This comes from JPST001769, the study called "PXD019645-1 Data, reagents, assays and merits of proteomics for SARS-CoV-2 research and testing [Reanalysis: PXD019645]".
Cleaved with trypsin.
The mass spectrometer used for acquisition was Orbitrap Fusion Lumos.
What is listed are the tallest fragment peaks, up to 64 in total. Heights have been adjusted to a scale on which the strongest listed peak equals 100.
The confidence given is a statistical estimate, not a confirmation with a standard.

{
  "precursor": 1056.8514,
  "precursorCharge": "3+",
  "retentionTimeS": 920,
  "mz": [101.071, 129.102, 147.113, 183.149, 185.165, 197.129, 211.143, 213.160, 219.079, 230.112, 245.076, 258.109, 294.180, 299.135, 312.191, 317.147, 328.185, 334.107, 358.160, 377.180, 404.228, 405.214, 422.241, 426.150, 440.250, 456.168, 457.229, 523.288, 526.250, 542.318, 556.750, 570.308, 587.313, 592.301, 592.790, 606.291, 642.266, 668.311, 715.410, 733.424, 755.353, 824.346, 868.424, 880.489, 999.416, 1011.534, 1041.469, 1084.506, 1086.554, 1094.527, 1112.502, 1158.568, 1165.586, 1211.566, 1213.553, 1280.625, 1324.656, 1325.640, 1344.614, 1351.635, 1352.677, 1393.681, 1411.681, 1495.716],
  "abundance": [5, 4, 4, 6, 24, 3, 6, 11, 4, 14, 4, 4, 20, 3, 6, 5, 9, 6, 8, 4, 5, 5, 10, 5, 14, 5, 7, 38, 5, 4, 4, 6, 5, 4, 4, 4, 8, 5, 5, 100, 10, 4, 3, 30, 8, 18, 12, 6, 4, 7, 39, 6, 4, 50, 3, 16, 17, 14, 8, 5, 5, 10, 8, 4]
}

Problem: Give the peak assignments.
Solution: 147.11 -> y1 | 294.18 -> y2 | 422.24 -> y3 | 523.29 -> y4 | 733.42 -> y6 | 880.49 -> y7 | 1011.53 -> y8 | 1158.57 -> y9 | 1344.61 -> y11 | 213.16 -> b2 | 328.19 -> b3 | 457.23 -> b4 | 570.31 -> b5 | 1041.47 -> b9 | 1112.50 -> b10 | 556.75 -> b10^2 | 1211.57 -> b11 | 606.29 -> b11^2 | 1324.66 -> b12 | 1411.68 -> b13 | 129.10 -> y1-18 | 404.23 -> y3-18 | 405.21 -> y3-17 | 715.41 -> y6-18 | 1280.63 -> y11-64 | 1393.68 -> b13-18 | 868.42 -> b16-18^2 | 185.17 -> a2 | 542.32 -> a5 | 1084.51 -> a10 | 183.15 -> int PI-28 | 211.14 -> int PI | 219.08 -> int AM(ox) | 230.11 -> int TQ | 245.08 -> int DE | 258.11 -> int ADA | 299.14 -> int STQ-18 | 312.19 -> int PIT | 317.15 -> int STQ | 334.11 -> int DAM(ox) | 358.16 -> int IDE | 377.18 -> int TQF | 426.15 -> int M(ox)MF | 440.25 -> int PITQ | 456.17 -> int SC(cam)HA | 101.07 -> imm Q

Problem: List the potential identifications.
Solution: VIDELSSC(cam)HAVLSTQLADAM(ox)MFPITQFK
Est. probability: 98%

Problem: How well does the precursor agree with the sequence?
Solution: Compared with the calculated m/z (1056.8520), the error amounts to -0.6 ppm.

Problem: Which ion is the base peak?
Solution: The peak at m/z 733.424 belongs to y6, i.e. the last 6 residues (PITQFK), charge 1+.

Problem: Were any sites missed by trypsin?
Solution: Missed cleavages: none.